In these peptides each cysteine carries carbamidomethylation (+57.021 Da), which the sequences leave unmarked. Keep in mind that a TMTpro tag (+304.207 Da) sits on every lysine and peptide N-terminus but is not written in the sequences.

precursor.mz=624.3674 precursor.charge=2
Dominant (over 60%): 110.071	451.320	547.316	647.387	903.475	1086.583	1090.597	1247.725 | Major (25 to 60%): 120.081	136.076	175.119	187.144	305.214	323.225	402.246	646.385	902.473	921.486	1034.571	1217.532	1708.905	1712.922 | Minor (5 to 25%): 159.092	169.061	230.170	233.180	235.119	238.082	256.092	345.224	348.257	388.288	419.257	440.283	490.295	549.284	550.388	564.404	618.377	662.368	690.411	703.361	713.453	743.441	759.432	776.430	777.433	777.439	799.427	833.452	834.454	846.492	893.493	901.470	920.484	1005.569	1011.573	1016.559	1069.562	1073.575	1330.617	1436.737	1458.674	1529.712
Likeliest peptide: AELLDLNR
Assignment confidence: high
Mods: only the fixed ones; Molecular formula: C48[13C]7H95N13[15N]2O17; Intensity explained: 14%; Bond coverage: 4 of 7; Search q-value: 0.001; Protein: Myogenesis-regulating glycosidase (Myorg, A6IIV2); Position in protein: 89-96; Organism: Rattus norvegicus; Neutral mass: 1246.720 Da; Residues whose order the peaks leave open: A1-E2, L4-D5, L6-N7
Fragment matches: 175.119 y1, 305.214 intact tag, 348.257 a1, 402.246 y3, 618.377 b3, 713.453 b4-H2O, 743.441 y6, 846.492 b5, 1247.725 p

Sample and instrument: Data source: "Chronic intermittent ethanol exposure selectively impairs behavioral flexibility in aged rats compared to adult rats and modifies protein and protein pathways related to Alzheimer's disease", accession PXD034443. In terms of species, the sample is from Rattus norvegicus. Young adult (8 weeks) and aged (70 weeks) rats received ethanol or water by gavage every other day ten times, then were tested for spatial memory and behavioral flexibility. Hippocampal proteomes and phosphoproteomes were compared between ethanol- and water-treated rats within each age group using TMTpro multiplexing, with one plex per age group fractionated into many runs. The proteins underwent trypsin digestion. Data were collected on Q Exactive HF.